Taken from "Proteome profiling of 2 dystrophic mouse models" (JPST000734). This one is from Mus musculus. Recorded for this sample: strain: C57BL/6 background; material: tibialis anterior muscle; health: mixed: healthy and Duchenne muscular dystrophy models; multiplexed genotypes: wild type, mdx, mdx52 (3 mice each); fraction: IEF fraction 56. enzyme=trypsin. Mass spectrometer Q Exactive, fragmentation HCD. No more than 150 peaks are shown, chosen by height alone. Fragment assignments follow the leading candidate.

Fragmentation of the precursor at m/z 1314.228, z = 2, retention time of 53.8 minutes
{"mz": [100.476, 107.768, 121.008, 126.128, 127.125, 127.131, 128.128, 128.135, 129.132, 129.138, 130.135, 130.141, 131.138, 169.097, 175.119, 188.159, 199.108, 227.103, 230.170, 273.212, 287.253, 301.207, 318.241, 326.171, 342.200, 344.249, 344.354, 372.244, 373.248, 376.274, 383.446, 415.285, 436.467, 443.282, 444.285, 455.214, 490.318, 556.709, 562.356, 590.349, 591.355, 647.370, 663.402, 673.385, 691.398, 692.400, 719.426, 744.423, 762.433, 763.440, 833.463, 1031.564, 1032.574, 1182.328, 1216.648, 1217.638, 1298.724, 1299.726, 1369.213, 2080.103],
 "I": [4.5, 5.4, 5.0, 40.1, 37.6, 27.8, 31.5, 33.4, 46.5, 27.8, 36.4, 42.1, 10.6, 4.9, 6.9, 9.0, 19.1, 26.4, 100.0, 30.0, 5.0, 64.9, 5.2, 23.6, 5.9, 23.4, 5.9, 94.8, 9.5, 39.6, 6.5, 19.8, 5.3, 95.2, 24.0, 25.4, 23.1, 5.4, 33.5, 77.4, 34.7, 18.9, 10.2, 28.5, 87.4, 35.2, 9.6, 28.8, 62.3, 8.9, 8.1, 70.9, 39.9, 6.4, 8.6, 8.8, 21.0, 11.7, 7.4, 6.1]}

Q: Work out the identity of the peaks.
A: 376.274: y1 +K[TMT6plex] | 490.318: y2 +N | 719.426: y4 +QT | 833.463: y5 +N | 1031.564: y7 +PT | 1298.724: y10 +PAV | 301.207: b1 +[TMT6plex]-A | 372.244: b2 +A | 443.282: b3 +A | 590.349: b4 +F | 691.398: b5 +T | 762.433: b6 +A | 1216.648: b10 | 673.385: b5-H2O | 744.423: b6-H2O | 273.212: a1 | 344.249: a2 | 415.285: a3 | 562.356: a4 | 663.402: a5 | 169.097: int AP | 199.108: int PT | 227.103: int PE | 326.171: int PEV | 342.200: int VEI | 455.214: int PEVE | 230.170: whole tag | 126.128: reporter | 127.125: reporter | 127.131: reporter | 128.128: reporter | 128.135: reporter | 129.132: reporter | 129.138: reporter | 130.135: reporter | 130.141: reporter | 131.138: reporter | 373.248: b2 M+1 | 444.285: b3 M+1 | 591.355: b4 M+1 | 692.400: b5 M+1 | 763.440: b6 M+1 | 1032.574: y7 M+1 | 1299.726: y10 M+1

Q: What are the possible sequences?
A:
* [TMT6plex]-AAAFTAPEVEIPAVPTNQTNK[TMT6plex] | 99%

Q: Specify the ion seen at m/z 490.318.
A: It is y2 at m/z 490.318: the last 2 residues (NK), charge 1+.

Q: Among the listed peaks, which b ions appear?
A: b1, b2, b3, b4, b5, b6 and b10.

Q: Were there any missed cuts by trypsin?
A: No, none.

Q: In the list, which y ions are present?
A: y1, y2, y4, y5, y7 and y10.